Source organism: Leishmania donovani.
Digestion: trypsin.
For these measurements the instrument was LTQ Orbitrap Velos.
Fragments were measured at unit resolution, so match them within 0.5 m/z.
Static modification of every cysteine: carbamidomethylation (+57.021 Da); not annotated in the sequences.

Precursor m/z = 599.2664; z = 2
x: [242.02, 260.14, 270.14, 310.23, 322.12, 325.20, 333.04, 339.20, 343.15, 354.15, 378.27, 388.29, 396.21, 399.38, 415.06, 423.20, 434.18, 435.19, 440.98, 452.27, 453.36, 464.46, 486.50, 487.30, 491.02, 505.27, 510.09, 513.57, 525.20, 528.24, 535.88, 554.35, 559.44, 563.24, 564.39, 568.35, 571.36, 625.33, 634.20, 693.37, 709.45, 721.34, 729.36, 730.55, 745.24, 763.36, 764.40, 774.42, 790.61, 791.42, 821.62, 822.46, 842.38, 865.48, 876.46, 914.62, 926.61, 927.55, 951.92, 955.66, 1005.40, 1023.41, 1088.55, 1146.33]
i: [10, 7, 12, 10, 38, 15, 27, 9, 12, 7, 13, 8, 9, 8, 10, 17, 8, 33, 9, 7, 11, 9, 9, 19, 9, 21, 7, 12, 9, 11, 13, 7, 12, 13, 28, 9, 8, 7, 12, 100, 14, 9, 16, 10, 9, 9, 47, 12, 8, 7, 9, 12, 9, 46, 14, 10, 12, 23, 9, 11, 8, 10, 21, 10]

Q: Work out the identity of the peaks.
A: y2 (322.12), b3 (333.04), b4 (434.18), y3 (435.19), b5-H2O (487.30), b5 (505.27), y4 (564.39), b6 (634.20), y5 (693.37), b7-H2O (745.24), b7 (763.36), y6 (764.40), y7 (865.48), b8 (876.46), b9-H2O (1005.40), b9 (1023.41)

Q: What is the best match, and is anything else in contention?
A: {"DGCTAEELFR": "almost certain"}

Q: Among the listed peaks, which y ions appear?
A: y2, y3, y4, y5, y6 and y7.

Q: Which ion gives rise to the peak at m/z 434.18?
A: m/z 434.18 = b4; the first 4 residues (DGCT), charge 1+.

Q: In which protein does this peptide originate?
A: Inosine-5'-monophosphate dehydrogenase (P21620), residues 15 to 24; it is shared, with other genes numbering 2.